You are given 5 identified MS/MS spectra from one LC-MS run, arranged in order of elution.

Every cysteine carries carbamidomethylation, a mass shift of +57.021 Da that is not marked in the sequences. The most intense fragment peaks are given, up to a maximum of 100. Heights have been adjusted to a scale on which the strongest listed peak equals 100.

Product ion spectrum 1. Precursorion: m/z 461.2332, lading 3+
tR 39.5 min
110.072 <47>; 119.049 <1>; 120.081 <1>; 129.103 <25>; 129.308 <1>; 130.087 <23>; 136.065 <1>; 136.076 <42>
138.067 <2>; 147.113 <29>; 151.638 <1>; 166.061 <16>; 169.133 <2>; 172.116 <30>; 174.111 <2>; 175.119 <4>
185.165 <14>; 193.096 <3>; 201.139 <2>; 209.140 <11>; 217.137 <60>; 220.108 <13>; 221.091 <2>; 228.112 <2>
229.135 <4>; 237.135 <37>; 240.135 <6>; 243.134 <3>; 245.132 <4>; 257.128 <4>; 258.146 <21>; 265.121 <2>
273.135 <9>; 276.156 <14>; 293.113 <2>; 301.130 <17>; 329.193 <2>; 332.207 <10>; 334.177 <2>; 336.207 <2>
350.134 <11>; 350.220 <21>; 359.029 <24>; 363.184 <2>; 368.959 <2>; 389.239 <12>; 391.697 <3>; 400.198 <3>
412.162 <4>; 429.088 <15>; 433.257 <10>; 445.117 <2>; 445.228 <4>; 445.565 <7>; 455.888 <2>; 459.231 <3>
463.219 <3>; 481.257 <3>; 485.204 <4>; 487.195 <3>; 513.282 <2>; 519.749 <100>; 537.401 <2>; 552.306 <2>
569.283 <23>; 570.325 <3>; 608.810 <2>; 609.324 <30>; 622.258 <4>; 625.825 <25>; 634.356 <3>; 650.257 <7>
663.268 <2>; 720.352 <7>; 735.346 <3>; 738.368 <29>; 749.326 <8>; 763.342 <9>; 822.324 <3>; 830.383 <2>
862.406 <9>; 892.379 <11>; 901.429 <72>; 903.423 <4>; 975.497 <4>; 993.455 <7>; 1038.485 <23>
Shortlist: {"MLVHYEGYLEK": "99%"}
Bond coverage: 10 of 10
Peak labels:
m/z 110.07: H immonium
m/z 129.10: y1-H2O
m/z 130.09: y1-NH3
m/z 136.08: Y immonium
m/z 147.11: y1
m/z 193.10: GY-CO internal
m/z 209.14: VH-CO internal
m/z 217.14: a2
m/z 221.09: GY internal
m/z 237.14: VH internal
m/z 243.13: LE internal
m/z 245.13: b2
m/z 258.15: y2-H2O
m/z 265.12: YE-CO internal
m/z 273.14: HY-CO internal
m/z 276.16: y2
m/z 293.11: YE internal
m/z 301.13: HY internal
m/z 334.18: GYL internal
m/z 350.13: YEG internal
m/z 350.22: LVH internal
m/z 389.24: y3
m/z 400.20: VHY internal
m/z 463.22: EGYL internal
m/z 481.26: b4
m/z 487.20: HYEG internal
m/z 513.28: LVHY internal
m/z 519.75: y8²⁺
m/z 552.31: y4
m/z 569.28: y9²⁺
m/z 609.32: y5
m/z 625.83: y10²⁺
m/z 720.35: y6-H2O
m/z 738.37: y6
m/z 830.38: b7
m/z 901.43: y7
m/z 993.46: b8
m/z 1038.49: y8

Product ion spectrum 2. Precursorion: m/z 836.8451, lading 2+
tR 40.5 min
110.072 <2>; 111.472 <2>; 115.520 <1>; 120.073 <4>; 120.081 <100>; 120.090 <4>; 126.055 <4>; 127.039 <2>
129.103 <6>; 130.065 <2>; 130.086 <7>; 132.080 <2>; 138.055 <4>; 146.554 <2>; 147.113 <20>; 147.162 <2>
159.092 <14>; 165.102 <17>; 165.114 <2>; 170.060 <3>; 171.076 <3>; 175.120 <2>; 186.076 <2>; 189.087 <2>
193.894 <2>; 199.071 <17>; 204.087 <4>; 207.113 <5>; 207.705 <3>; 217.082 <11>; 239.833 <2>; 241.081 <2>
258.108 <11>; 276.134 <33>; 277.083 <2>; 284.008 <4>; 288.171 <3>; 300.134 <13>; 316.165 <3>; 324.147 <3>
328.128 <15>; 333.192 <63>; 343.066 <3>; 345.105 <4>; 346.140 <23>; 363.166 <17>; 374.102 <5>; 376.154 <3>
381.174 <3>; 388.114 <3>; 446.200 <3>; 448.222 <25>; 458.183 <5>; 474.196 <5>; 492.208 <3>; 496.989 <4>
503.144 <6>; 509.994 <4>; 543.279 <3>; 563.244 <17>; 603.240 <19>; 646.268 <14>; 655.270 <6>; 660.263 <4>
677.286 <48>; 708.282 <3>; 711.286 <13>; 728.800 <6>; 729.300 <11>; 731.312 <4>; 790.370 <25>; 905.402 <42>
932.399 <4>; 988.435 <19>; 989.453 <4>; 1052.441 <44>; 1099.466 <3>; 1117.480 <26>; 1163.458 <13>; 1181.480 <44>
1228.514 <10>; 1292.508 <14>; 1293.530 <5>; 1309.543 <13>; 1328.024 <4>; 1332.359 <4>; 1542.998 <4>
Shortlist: {"ESFQEM[+15.9949]DLNDDWK": "99%"}
Bond coverage: 11 of 12
Peak labels:
m/z 120.08: F immonium
m/z 129.10: y1-H2O
m/z 130.09: y1-NH3
m/z 147.11: y1
m/z 159.09: W immonium
m/z 189.09: a2
m/z 199.07: b2-H2O
m/z 217.08: b2
m/z 258.11: QE internal
m/z 276.13: FQ internal
m/z 277.08: EM[+15.9949] internal
m/z 316.17: y2-NH3
m/z 333.19: y2
m/z 345.11: NDD internal
m/z 346.14: b3-H2O
m/z 363.17: SFQ internal
m/z 376.15: M[+15.9949]DL internal
m/z 448.22: y3
m/z 474.20: b4-H2O
m/z 492.21: b4
m/z 563.24: y4
m/z 603.24: b5-H2O
m/z 646.27: y10-H2O²⁺
m/z 655.27: y10²⁺
m/z 660.26: y5-NH3
m/z 677.29: y5
m/z 728.80: y11²⁺
m/z 790.37: y6
m/z 905.40: y7
m/z 932.40: b8-CH4SO
m/z 988.44: y8-CH4SO
m/z 1052.44: y8
m/z 1117.48: y9-CH4SO
m/z 1163.46: y9-H2O
m/z 1181.48: y9
m/z 1292.51: y10-NH3
m/z 1309.54: y10

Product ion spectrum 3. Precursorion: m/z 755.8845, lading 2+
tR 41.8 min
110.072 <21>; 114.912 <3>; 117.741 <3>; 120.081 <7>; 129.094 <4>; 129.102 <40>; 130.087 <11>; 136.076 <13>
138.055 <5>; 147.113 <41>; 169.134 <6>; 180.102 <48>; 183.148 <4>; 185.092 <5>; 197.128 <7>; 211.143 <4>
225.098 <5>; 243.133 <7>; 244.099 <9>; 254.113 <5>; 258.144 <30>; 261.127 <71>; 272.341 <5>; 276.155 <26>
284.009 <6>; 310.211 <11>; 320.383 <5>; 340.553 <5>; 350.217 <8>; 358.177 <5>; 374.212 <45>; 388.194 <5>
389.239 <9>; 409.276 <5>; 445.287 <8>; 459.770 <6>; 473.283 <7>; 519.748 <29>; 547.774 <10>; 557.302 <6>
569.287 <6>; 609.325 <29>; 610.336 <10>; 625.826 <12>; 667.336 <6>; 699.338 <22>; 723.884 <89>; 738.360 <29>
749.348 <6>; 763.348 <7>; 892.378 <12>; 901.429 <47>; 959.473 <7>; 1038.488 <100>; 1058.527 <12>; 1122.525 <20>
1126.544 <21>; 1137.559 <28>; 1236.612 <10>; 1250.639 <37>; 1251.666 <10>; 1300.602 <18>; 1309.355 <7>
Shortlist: {"LM[+15.9949]LVHYEGYLEK": "99%"}
Bond coverage: 11 of 11
Peak labels:
m/z 110.07: H immonium
m/z 129.10: y1-H2O
m/z 130.09: y1-NH3
m/z 136.08: Y immonium
m/z 147.11: y1
m/z 197.13: b2-CH4SO
m/z 243.13: LE internal
m/z 258.14: y2-H2O
m/z 261.13: b2
m/z 276.16: y2
m/z 310.21: b3-CH4SO
m/z 350.22: LVH internal
m/z 374.21: b3
m/z 389.24: y3
m/z 445.29: a4
m/z 473.28: b4
m/z 519.75: y8²⁺
m/z 569.29: y9²⁺
m/z 609.33: y5
m/z 610.34: b5
m/z 625.83: y10²⁺
m/z 699.34: y11²⁺
m/z 723.88: precursor-CH4SO²⁺
m/z 738.36: y6
m/z 901.43: y7
m/z 959.47: b8
m/z 1038.49: y8
m/z 1058.53: b9-CH4SO
m/z 1122.53: b9
m/z 1137.56: y9
m/z 1250.64: y10

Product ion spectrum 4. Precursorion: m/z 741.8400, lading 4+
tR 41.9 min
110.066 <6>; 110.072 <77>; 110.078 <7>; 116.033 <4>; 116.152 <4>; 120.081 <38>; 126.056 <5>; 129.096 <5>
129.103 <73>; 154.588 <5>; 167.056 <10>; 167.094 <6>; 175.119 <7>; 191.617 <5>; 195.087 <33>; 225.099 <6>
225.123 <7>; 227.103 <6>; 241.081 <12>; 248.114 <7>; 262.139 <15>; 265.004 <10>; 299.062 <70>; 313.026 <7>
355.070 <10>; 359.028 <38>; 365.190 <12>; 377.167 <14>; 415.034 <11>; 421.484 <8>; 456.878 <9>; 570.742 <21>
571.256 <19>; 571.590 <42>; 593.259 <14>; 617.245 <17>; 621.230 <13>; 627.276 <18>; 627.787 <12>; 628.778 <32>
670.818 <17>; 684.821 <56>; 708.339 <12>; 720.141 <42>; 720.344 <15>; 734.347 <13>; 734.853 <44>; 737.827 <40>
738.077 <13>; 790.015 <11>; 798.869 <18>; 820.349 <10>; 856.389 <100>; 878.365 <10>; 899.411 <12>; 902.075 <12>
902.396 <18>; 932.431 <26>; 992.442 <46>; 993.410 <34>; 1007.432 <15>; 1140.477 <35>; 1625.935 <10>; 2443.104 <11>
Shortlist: {"HGAVVN[+0.9840]ESHHDALVEDIFDKEDEDKD": "90%"}
Bond coverage: 14 of 25
Peak labels:
m/z 110.07: H immonium
m/z 116.03: y1-H2O
m/z 120.08: F immonium
m/z 167.09: a2
m/z 195.09: b2
m/z 225.10: SH internal
m/z 248.11: b3-H2O
m/z 262.14: y2
m/z 365.19: b4
m/z 377.17: y3
m/z 456.88: b13³⁺
m/z 570.74: y9²⁺
m/z 571.26: b16³⁺
m/z 621.23: y5
m/z 627.28: y10²⁺
m/z 684.82: b13²⁺
m/z 708.34: b7
m/z 734.35: b14²⁺
m/z 798.87: b15²⁺
m/z 856.39: b16²⁺
m/z 878.37: y7
m/z 932.43: b9
m/z 993.41: y8
m/z 1140.48: y9

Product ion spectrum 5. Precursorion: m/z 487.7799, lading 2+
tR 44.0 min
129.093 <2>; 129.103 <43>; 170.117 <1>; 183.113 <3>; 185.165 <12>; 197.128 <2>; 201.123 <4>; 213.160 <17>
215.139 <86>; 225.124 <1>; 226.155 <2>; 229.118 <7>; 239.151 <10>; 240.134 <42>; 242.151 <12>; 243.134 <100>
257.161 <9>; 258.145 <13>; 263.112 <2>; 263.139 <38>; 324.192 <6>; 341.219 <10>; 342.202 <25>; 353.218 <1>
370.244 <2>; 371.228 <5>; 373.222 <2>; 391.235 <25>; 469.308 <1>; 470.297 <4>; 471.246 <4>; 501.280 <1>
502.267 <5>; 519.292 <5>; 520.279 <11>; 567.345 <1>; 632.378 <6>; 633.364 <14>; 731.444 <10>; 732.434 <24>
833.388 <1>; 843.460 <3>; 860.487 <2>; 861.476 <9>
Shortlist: {"IEVLQ[+0.9840]KPF": "99%"}
Bond coverage: 6 of 7
Peak labels:
m/z 185.17: VL-CO internal
m/z 201.12: EV-CO internal
m/z 213.16: VL internal
m/z 215.14: a2
m/z 225.12: b2-H2O
m/z 226.16: KP internal
m/z 229.12: EV internal
m/z 243.13: b2
m/z 258.15: Q[+0.9840]K internal
m/z 263.14: y2
m/z 324.19: b3-H2O
m/z 342.20: b3
m/z 371.23: LQ[+0.9840]K internal
m/z 373.22: y3-H2O
m/z 391.24: y3
m/z 470.30: VLQ[+0.9840]K internal
m/z 471.25: EVLQ[+0.9840] internal
m/z 502.27: y4-H2O
m/z 520.28: y4
m/z 633.36: y5
m/z 732.43: y6
m/z 843.46: y7-H2O
m/z 861.48: y7

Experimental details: The specimen is from Homo sapiens. Fragmentation mode: HCD.